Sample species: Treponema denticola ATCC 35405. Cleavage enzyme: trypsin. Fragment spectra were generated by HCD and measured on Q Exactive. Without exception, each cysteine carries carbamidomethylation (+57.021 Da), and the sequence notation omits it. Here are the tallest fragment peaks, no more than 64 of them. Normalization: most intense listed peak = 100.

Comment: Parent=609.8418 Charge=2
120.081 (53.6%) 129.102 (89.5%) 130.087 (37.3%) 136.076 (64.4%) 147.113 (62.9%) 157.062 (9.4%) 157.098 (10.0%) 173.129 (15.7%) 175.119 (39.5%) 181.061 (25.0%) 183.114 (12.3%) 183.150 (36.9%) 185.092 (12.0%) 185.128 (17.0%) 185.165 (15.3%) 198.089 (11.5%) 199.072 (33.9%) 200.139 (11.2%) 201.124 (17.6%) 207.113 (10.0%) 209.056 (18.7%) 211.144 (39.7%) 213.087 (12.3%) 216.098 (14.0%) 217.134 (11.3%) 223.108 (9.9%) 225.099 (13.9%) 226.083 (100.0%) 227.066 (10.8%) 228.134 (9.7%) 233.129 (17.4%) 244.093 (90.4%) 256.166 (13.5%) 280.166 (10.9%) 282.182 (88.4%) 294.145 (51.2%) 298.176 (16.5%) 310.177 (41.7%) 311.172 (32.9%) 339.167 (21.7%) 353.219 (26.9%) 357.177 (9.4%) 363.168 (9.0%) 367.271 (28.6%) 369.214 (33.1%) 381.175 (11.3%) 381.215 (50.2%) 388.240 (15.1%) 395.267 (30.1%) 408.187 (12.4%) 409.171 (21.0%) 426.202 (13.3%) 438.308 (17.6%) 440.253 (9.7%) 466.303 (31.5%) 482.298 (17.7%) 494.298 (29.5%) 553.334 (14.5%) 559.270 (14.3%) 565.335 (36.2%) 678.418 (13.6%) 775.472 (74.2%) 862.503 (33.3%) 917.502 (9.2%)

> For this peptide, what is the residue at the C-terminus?
Lysine, symbol K.

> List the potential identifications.
ENLSPLAIAYK [almost certain, 99%]

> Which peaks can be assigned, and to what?
* 147.113 = y1
* 310.177 = y2
* 381.215 = y3
* 494.298 = y4
* 565.335 = y5
* 678.418 = y6
* 775.472 = y7
* 388.240 = y7^2
* 862.503 = y8
* 244.093 = b2
* 357.177 = b3
* 129.102 = y1-18
* 130.087 = y1-17
* 226.083 = b2-18
* 227.066 = b2-17
* 339.167 = b3-18
* 426.202 = b4-18
* 216.098 = a2
* 157.098 = int SP-28
* 173.129 = int LS-28
* 183.114 = int LS-18
* 183.150 = int PL-28
* 185.092 = int SP
* 185.128 = int LA
* 200.139 = int NL-28
* 201.124 = int LS
* 211.144 = int PL
* 228.134 = int NL
* 256.166 = int AIA
* 280.166 = int LSP-18
* 282.182 = int PLA
* 298.176 = int LSP
* 369.214 = int SPLA
* 395.267 = int PLAI
* 466.303 = int PLAIA
* 136.076 = imm. Y

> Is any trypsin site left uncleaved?
Missed sites: 0.

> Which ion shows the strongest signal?
That's b2-18 at m/z 226.083, in other words the first 2 residues (EN), charge 1+ after loss of water.

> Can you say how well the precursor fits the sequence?
Taking 609.8401 as the calculated m/z, the error equals +2.8 ppm.